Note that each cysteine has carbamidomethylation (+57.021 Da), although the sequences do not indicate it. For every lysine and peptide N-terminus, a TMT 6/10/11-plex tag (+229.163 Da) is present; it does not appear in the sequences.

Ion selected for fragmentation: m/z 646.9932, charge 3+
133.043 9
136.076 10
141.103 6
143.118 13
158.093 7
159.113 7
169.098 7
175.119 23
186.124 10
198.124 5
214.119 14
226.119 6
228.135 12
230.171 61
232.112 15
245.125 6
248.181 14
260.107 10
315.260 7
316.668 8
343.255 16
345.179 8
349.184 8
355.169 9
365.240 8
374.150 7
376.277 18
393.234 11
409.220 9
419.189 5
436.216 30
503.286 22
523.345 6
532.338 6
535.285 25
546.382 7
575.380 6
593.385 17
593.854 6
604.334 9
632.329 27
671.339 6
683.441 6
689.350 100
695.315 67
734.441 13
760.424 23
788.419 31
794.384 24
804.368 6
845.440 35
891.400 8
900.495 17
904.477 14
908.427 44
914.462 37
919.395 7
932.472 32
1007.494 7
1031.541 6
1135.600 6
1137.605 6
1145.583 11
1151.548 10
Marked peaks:
ion	m/z
b4	689.350
y6	695.315
whole tag	230.171
y8	908.427
b7-H2O	914.462
b6	845.440
b7	932.472
b5	788.419
y4	436.216
b3	632.329
y5	535.285
y7	794.384
y1	175.119
a5	760.424
b2	503.286
b1	343.255
internal-VC-CO	232.112
a7	904.477
internal-VN	214.119
b9	1145.583
internal-VN-CO	186.124
internal-VC	260.107
y11	1151.548
a3	604.334
imm. C(cam)	133.043
y3	349.184
y8-NH3	891.400
y1-NH3	158.093
internal-NVC	374.150
a1	315.260
y9	1007.494
y2-NH3	245.125
b8	1031.541
b4-H2O	671.339
y4-NH3	419.189
Likeliest peptide: LCEGVGSVNVCVSSSR (confidence 0.99)
Modifications: only the fixed ones; Elemental formula: C75[13C]4H136N23[15N]O28S2; Calculated mass: 1937.9502 Da; Error: +3.9 ppm; Matched intensity: 75%; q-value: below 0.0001; Observed mass: 1937.958 Da

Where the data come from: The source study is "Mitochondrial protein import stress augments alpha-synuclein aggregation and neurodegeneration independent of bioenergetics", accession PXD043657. The sample originates from Mus musculus. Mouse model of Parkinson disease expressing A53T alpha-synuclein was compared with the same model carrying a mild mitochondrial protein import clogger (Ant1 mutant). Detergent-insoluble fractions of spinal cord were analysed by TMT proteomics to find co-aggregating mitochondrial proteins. The digesting enzyme was trypsin. MS used: Orbitrap Fusion Lumos.